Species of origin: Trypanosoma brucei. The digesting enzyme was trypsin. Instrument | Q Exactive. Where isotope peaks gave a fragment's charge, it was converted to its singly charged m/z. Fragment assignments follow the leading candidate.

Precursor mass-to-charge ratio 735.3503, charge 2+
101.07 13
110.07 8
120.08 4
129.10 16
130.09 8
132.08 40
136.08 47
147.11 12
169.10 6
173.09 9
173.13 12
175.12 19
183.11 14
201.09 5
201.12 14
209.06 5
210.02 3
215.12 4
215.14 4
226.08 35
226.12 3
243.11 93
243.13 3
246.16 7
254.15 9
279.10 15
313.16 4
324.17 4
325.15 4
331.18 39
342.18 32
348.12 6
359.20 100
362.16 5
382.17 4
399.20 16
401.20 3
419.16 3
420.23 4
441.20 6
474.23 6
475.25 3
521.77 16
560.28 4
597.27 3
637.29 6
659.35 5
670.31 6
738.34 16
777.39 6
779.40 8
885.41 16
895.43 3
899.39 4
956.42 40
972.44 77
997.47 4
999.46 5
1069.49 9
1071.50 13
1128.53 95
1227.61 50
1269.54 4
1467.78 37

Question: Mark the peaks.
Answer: imm(Q) at 101.07, imm(F) at 120.08, imm(Y) at 136.08, y1 at 175.12, a2 at 215.12, b2-NH3 at 226.08, b2 at 243.11, int. YD at 279.10, b3-H2O at 324.17, b3-NH3 at 325.15, b3 at 342.18, y3 at 359.20, b4-NH3 at 382.17, b4 at 399.20, y4 at 474.23, y5 at 637.29, y6 at 738.34, y7 at 885.41, y8 at 972.44, y10 at 1128.53, y11 at 1227.61

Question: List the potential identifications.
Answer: NQVGVSFTYDPSR
P(correct): 90%

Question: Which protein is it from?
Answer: Uncharacterized protein (Tb11.01.2550, Q383K1), residues 142 to 154.